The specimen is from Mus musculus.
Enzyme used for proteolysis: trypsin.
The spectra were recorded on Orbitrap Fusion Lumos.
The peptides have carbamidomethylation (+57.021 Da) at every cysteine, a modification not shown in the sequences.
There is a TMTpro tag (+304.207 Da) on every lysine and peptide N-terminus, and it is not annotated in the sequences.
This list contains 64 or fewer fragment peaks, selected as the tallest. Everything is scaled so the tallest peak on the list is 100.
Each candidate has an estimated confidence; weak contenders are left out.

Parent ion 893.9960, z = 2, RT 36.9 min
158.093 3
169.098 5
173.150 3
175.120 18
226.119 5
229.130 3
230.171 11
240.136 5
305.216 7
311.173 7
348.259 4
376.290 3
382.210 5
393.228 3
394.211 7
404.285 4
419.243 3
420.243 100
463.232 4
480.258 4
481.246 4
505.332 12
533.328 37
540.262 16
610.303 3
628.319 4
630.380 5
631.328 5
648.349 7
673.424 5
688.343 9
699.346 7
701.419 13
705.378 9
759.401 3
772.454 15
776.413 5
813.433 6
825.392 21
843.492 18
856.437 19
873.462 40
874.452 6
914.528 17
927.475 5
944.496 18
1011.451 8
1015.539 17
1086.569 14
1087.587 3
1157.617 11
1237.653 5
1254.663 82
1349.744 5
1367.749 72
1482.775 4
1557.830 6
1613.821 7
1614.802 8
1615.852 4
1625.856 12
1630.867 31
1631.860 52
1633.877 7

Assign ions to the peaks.
- 175.120: y1
- 393.228: y3
- 480.258: y4
- 648.349: y6
- 705.378: y7
- 776.413: y8
- 873.462: y9
- 944.496: y10
- 1015.539: y11
- 1086.569: y12
- 1157.617: y13
- 1254.663: y14
- 1367.749: y15
- 420.243: b1
- 533.328: b2
- 630.380: b3
- 701.419: b4
- 772.454: b5
- 843.492: b6
- 914.528: b7
- 158.093: y1-NH3
- 229.130: y2-NH3
- 463.232: y4-NH3
- 631.328: y6-NH3
- 688.343: y7-NH3
- 856.437: y9-NH3
- 927.475: y10-NH3
- 1349.744: y15-H2O
- 505.332: a2
- 673.424: a4
- 169.098: internal-PA
- 226.119: internal-PAG
- 240.136: internal-PAA
- 311.173: internal-PAAA
- 382.210: internal-PAAAA
- 394.211: internal-PAGPA
- 481.246: internal-PAGPAS
- 305.216: cleaved tag

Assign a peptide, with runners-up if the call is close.
DLPAAAAPAGPASFAR
Posterior probability: 0.99

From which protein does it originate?
6-phosphogluconolactonase (Pgls, Q9CQ60), residues 57 to 72; the same sequence is also encoded elsewhere (other genes: 1).

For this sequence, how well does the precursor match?
The deviation from the calculated m/z of 893.9922 is +4.3 ppm.

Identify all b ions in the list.
b1, b2, b3, b4, b5, b6 and b7.